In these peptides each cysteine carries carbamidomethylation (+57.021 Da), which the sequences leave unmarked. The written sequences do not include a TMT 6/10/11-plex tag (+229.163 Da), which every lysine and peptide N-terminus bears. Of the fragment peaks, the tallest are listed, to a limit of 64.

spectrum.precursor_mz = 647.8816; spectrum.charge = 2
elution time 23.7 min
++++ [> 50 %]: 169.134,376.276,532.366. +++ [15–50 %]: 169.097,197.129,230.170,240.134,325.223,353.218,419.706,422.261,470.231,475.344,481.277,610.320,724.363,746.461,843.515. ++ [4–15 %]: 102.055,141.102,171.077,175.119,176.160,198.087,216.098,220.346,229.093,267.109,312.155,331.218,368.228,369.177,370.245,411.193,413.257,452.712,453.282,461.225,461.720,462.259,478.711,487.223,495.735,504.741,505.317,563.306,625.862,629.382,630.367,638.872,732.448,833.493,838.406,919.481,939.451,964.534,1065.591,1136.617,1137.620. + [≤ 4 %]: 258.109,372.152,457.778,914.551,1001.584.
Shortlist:
1. TMTGGIEK - fairly high, 90%
Modified residues: only the fixed ones
Formula: C50[13C]8H101N11[15N]2O17S
Precursor error: +9.1 ppm
Share of listed intensity explained: 16%
Precursor neutral mass: 1293.749 Da
Order not fixed by the main ion series: G4-I6
Annotation: y1+ at 376.28, y2+ at 505.32, y5+ at 732.45, y6+ at 833.49, y7+ at 964.53, b1+ at 331.22, b2+ at 462.26, b3+ at 563.31, b7+ at 919.48, parent-H2O++ at 638.87, imm E at 102.06, whole tag at 230.17

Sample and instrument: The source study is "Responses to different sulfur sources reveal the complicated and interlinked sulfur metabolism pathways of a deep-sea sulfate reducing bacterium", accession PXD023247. The sample is from Oceanidesulfovibrio marinus. Sample conditions: run type: fraction series; strain: CS1; material: cells. Proteolysis was carried out with trypsin. The peptide ions were fragmented by HCD; the mass spectrometer was Q Exactive Plus.